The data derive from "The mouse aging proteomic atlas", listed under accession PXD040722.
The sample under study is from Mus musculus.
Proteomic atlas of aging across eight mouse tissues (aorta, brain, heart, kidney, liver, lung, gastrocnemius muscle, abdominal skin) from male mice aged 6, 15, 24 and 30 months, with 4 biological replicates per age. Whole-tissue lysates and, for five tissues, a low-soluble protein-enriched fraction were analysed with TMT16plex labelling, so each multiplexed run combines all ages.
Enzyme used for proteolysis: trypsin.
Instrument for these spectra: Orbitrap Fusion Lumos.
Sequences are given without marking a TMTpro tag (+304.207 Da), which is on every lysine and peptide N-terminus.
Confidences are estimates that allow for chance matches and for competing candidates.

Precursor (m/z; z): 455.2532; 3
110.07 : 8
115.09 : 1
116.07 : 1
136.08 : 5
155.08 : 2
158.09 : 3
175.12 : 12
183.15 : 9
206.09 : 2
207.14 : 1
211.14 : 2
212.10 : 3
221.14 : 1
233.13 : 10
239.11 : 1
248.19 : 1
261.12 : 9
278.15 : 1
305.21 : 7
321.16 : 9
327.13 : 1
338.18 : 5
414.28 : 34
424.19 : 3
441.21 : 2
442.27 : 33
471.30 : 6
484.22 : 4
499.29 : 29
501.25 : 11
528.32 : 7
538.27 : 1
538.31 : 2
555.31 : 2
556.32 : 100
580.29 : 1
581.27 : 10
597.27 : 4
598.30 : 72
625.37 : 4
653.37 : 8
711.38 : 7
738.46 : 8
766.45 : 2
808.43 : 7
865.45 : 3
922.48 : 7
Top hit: HGGPLPYYR (prob. 99%)
Molecular formula: C58[13C]7H95N15[15N]2O15
Precursor mass error: +0.6 ppm
Cleavages seen: 8 of 8
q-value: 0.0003
Peak identities:
b3 556.32
y4 598.30
a1 414.28
b1 442.27
b2 499.29
y1 175.12
y3 501.25
int. PY-CO 233.13
y4-NH3 581.27
int. PY 261.12
y2-NH3 321.16
int. PL-CO 183.15
b4 653.37
imm(H) 110.07
a5 738.46
y5 711.38
y6 808.43
a3 528.32
whole tag 305.21
y8 922.48
a2 471.30
y2 338.18
imm(Y) 136.08
a4 625.37
y3-NH3 484.22
y7 865.45
y1-NH3 158.09
int. PYY 424.19
int. GGP 212.10
int. GP 155.08
b5 766.45
b3-H2O 538.31
int. PL 211.14
int. YY 327.13
y4-H2O 580.29